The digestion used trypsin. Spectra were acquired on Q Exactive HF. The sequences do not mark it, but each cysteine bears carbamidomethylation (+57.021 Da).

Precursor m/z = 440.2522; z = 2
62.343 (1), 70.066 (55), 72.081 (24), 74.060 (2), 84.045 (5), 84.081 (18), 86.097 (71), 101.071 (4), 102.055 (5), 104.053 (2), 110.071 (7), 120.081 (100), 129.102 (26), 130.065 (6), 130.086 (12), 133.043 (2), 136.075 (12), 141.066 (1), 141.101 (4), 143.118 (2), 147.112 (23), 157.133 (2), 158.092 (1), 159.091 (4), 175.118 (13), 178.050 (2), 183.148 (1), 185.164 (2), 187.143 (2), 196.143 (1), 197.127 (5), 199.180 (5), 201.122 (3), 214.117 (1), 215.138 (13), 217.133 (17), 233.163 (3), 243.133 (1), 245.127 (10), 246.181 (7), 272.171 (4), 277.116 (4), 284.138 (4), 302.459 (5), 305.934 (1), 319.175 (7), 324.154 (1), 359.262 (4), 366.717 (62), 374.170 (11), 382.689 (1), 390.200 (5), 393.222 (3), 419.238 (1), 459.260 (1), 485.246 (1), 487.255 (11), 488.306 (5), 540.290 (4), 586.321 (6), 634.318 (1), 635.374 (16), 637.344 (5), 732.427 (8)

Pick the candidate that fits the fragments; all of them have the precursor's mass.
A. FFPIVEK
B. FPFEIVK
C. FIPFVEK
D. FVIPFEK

(B)

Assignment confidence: almost certain
Fragment assignments:
147.11: y1
246.18: y2
359.26: y3
488.31: y4
635.37: y5
732.43: y6
366.72: y6^2+
245.13: b2
634.32: b5
129.10: y1-H2O
130.09: y1-NH3
217.13: a2
215.14: internal EI-CO
243.13: internal EI
277.12: internal FE
374.17: internal PFE
390.20: internal FEI
487.26: internal PFEI
586.32: internal PFEIV
70.07: imm. P
72.08: imm. V
84.05: imm. E-H2O
84.08: imm. K-NH3
86.10: imm. L/I
102.06: imm. E
120.08: imm. F